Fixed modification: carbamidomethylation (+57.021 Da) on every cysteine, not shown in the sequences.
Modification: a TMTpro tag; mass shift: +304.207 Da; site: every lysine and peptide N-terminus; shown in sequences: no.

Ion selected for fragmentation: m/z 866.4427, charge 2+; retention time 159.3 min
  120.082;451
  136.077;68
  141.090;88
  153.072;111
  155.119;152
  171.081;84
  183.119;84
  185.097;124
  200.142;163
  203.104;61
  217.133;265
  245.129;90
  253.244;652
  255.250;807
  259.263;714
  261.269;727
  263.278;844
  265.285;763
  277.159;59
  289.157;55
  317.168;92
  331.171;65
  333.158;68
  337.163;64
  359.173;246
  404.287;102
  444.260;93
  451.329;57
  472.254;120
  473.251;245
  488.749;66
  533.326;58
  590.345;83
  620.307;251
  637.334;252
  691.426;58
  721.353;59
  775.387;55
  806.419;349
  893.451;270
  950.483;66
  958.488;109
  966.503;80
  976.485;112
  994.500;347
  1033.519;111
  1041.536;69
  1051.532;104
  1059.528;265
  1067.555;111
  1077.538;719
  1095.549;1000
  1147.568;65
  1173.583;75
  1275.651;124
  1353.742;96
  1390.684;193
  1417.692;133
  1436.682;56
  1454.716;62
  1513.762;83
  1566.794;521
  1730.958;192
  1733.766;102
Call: VEGSESTTPFNLF - high
Elemental formula: C72[13C]7H119N15[15N]2O26 | Calculated monoisotopic mass: 1730.8688 Da | Explained intensity: 38% | Cleavages seen: 8 of 12 | Peptide ends: one end was not made by the enzyme
Fragment ions:
  120.082;451 = imm F
  136.077;68 = ?
  141.090;88 = ?
  153.072;111 = ?
  155.119;152 = ?
  171.081;84 = ?
  183.119;84 = ?
  185.097;124 = ?
  200.142;163 = ?
  203.104;61 = ?
  217.133;265 = ?
  245.129;90 = ?
  253.244;652 = ?
  255.250;807 = ?
  259.263;714 = ?
  261.269;727 = ?
  263.278;844 = ?
  265.285;763 = ?
  277.159;59 = ?
  289.157;55 = ?
  317.168;92 = ?
  331.171;65 = ?
  333.158;68 = ?
  337.163;64 = ?
  359.173;246 = int. PFN
  404.287;102 = b(1)
  444.260;93 = ?
  451.329;57 = ?
  472.254;120 = int. PFNL
  473.251;245 = ?
  488.749;66 = ?
  533.326;58 = b(2)
  590.345;83 = b(3)
  620.307;251 = y(5)-NH3
  637.334;252 = y(5)
  691.426;58 = ?
  721.353;59 = y(6)-NH3
  775.387;55 = ?
  806.419;349 = b(5)
  893.451;270 = b(6)
  950.483;66 = ?
  958.488;109 = ?
  966.503;80 = a(7)
  976.485;112 = b(7)-H2O
  994.500;347 = b(7)
  1033.519;111 = ?
  1041.536;69 = ?
  1051.532;104 = ?
  1059.528;265 = ?
  1067.555;111 = a(8)
  1077.538;719 = b(8)-H2O
  1095.549;1000 = b(8)
  1147.568;65 = ?
  1173.583;75 = ?
  1275.651;124 = ?
  1353.742;96 = ?
  1390.684;193 = ?
  1417.692;133 = ?
  1436.682;56 = b(11)-NH3
  1454.716;62 = ?
  1513.762;83 = ?
  1566.794;521 = b(12)
  1730.958;192 = ?
  1733.766;102 = ?

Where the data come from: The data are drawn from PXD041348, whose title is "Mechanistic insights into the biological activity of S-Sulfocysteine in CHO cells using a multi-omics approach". Sampled organism(s): Cricetulus griseus. The sample: run type: fraction series; strain: CHO-K1 GS; material: cells; extract: tryptic peptides, high pH reversed-phase fraction; fraction: fraction 3. Digest: trypsin. MS used: timsTOF Pro.